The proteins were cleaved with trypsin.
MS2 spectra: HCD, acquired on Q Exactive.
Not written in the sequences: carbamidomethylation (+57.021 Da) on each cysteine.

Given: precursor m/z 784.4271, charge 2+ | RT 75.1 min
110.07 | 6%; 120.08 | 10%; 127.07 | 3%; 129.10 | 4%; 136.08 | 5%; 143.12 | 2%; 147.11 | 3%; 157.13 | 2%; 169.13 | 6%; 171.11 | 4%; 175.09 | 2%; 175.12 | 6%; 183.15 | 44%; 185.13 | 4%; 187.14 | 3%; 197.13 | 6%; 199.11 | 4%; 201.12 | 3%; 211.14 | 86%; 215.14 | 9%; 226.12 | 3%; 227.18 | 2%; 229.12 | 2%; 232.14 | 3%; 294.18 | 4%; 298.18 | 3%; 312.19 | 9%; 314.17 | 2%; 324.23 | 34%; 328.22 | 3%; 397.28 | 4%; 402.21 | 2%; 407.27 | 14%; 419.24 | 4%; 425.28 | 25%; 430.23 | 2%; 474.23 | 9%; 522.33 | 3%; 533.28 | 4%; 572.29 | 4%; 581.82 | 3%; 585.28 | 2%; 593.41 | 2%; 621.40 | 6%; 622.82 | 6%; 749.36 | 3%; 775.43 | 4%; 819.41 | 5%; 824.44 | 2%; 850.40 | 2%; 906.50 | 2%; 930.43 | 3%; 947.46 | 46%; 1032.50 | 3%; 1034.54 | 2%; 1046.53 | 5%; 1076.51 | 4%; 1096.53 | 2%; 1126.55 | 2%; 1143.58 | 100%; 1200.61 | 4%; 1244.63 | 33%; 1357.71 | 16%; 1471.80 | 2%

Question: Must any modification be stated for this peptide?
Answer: No modification to report.

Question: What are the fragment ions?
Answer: 175.12 = y1 | 419.24 = y3 | 533.28 = y4 | 749.36 = y6 | 850.40 = y7 | 947.46 = y8 | 474.23 = y8 2+ | 1046.53 = y9 | 1143.58 = y10 | 572.29 = y10 2+ | 1244.63 = y11 | 622.82 = y11 2+ | 1357.71 = y12 | 211.14 = b2 | 324.23 = b3 | 425.28 = b4 | 522.33 = b5 | 621.40 = b6 | 402.21 = y3-NH3 | 930.43 = y8-NH3 | 1126.55 = y10-NH3 | 407.27 = b4-H2O | 183.15 = a2 | 397.28 = a4 | 593.41 = a6 | 775.43 = prec-H2O 2+ | 169.13 = PV-CO internal | 171.11 = TP-CO internal | 187.14 = IT-CO internal | 197.13 = PV internal | 199.11 = TP internal | 215.14 = IT internal | 227.18 = LI internal | 294.18 = PVP internal | 298.18 = TPV internal | 312.19 = ITP internal | 328.22 = LIT internal | 120.08 = immonium F

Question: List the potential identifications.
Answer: PLITPVPTSENPFR
How sure: high, 99%

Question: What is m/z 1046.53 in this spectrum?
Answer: That's y9 at m/z 1046.53, in other words the last 9 residues (VPTSENPFR), charge 1+.

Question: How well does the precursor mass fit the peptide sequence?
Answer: Theoretical m/z = 784.4276, thus error = -0.6 ppm.

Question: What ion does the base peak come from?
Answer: You are looking at y10 at m/z 1143.58, which corresponds to the last 10 residues (PVPTSENPFR), charge 1+.